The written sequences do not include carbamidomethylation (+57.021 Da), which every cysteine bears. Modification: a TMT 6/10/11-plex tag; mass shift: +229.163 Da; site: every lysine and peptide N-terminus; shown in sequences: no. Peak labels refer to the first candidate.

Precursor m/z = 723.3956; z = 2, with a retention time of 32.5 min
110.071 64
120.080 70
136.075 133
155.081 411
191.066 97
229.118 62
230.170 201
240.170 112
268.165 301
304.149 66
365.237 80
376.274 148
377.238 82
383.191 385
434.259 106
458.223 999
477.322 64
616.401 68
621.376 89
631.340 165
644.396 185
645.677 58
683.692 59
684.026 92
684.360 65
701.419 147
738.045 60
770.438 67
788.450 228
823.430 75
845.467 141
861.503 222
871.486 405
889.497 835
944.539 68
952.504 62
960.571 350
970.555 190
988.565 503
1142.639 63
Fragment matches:
191.066 y(2) +DG
304.149 y(3) +L
458.223 y(5) +PG
377.238 b(1) +F
434.259 b(2) +G
644.396 b(4) +PI
701.419 b(5) +G
788.450 b(6) +S
889.497 b(7) +T
988.565 b(8) +V
1142.639 b(10) +PG
770.438 b(6)-H2O
871.486 b(7)-H2O
970.555 b(8)-H2O
616.401 a(4)
861.503 a(7)
960.571 a(8)
155.081 int GP
229.118 int LD
268.165 int GPI
383.191 int PGLD
120.080 imm. F
230.170 intact tag
Ranked matches:
1. FGPIGSTVPGLDG (very strong)
Mods: only the fixed ones; Elemental formula: C63[13C]4H105N14[15N]O20; Theoretical neutral mass: 1444.7765 Da; Precursor error: +0.1 ppm; Matched intensity: 80%; Precursor neutral mass: 1444.777 Da; Peptide ends: one end was not made by the enzyme; Residues whose order the peaks leave open: P3-I4, P9-G10, D12-G13

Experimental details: Organism of origin: Thermochaetoides thermophila. The digesting enzyme was trypsin. The instrument was Q Exactive Plus, and the fragmentation method was HCD.